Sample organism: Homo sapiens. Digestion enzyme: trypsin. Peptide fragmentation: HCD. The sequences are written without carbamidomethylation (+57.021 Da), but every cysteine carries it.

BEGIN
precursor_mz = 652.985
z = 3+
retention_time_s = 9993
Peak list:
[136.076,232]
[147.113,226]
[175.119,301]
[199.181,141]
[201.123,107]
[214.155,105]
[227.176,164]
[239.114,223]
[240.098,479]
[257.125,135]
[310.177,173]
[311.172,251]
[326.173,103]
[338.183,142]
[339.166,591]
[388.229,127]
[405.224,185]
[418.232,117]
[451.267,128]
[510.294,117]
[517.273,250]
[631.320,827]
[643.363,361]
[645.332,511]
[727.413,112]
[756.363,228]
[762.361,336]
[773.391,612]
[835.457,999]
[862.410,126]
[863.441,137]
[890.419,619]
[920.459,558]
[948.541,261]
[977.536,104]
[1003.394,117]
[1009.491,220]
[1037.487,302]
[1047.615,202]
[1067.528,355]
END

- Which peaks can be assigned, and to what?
  175.119 y1 | 388.229 y3 | 517.273 y4 | 645.332 y5 | 773.391 y6 | 920.459 y7 | 1067.528 y8 | 405.224 b3 | 631.320 b5 | 762.361 b6 | 890.419 b7 | 1037.487 b8 | 756.363 y6-NH3 | 1009.491 a8

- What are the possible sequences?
  RTFPEMQFFQQENVR (99%)
Probably mixed in: QQVLPLDSIYK [z=2] - 147.113 y1 | 257.125 b2 | 310.177 y2 | 510.294 y4 | 835.457 y7 | 948.541 y8 | 1047.615 y9